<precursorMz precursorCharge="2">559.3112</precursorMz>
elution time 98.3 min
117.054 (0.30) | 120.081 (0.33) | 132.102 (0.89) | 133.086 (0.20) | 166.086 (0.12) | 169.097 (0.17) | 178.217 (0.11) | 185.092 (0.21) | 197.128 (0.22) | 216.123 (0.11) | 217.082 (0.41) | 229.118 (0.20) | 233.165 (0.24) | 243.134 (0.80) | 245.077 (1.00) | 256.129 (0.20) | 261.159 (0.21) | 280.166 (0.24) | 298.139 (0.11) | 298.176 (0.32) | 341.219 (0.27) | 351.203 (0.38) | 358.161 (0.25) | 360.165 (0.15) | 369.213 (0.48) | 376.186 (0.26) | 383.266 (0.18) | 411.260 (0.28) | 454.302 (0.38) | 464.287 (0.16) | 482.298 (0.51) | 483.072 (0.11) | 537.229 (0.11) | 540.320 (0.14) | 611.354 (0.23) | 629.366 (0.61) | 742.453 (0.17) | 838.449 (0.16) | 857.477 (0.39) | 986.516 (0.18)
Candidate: APSIIFIDEL
Certainty: 0.99
Modified residues: none
Molecular formula: C53H84N10O16
Explained intensity: 83%
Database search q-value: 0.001
Source protein: 26S proteasome regulatory subunit 6A (PSMC3, P17980)
Organism: Homo sapiens
Measured neutral mass: 1116.608 Da
Order taken from the database: A1-P2
Annotated peaks: 120.08 immonium F, 132.10 y_1, 169.10 b_2, 185.09 int PS, 217.08 int DE-CO, 229.12 int ID, 233.17 int IF-CO, 243.13 y_2-H2O, 245.08 int DE, 256.13 b_3, 261.16 int IF, 280.17 int PSI-H2O, 298.18 int PSI, 341.22 a_4, 351.20 b_4-H2O, 358.16 y_3-H2O, 369.21 b_4, 376.19 int FID, 411.26 int PSII, 454.30 a_5, 464.29 b_5-H2O, 482.30 b_5, 611.35 b_6-H2O, 629.37 b_6, 742.45 b_7, 857.48 b_8, 986.52 b_9

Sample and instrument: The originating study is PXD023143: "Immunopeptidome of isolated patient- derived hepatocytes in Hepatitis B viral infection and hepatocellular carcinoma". Taxonomy: Homo sapiens. No protease was added before measurement. Acquisition details: instrument Orbitrap Fusion Lumos, fragmentation HCD.